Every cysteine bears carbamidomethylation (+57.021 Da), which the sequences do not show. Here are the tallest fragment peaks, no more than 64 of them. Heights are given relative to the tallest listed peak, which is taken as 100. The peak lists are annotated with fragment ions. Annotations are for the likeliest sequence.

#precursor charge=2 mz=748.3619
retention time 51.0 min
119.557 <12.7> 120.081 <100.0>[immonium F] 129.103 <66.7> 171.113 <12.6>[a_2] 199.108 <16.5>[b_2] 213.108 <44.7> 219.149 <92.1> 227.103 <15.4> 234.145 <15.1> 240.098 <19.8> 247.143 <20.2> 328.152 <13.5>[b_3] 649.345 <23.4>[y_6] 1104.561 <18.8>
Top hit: TPETTGM(ox)IGAAQFR (60%)
Neutral mass: 1494.709 Da

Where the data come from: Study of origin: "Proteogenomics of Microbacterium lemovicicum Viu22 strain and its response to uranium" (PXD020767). Origin (species): Microbacterium sp. LEw-1055. enzyme=trypsin. MS/MS acquired on Q Exactive HF.